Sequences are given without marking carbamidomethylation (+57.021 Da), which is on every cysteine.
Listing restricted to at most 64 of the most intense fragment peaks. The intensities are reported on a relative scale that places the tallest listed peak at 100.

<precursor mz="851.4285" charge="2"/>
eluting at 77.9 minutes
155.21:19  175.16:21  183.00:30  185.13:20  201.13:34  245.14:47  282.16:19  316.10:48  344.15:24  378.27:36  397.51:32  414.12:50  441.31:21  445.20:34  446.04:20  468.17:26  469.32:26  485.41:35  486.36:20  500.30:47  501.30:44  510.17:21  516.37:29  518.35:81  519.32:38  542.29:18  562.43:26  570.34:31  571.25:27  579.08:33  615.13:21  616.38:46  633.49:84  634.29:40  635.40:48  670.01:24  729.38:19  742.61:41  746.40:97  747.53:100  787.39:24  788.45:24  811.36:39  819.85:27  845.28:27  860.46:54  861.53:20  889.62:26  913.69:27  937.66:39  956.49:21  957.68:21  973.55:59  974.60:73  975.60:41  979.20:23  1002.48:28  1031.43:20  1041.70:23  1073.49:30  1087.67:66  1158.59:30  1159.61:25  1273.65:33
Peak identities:
175.16,y1 +R
518.35,y5
633.49,y6 +D
746.40,y7 +L
973.55,y9 +NL
201.13,b2 +EA
729.38,y7-NH3
956.49,y9-NH3
183.00,b2-H2O
282.16,b3-H2O
519.32,y5+i
Top candidate: EAVDEALNLLDSGQAR at M+1 (0.90)
PTMs: none
Elemental formula: C70H117N21O28
Cleavages seen: 6 of 15
Measured neutral mass: 1700.842 Da (M+1 peak)
Stretches of unproven order: E1-A2, V3-L7, N8-L9, S12-A15

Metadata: The sample is from Methylorubrum extorquens PA1. Experimental condition: strain: PA1; material: bacterial cells. The protease used was trypsin. Acquisition details: instrument Orbitrap Fusion, fragmentation HCD. Fragments were measured at unit resolution, so match them within 0.5 m/z.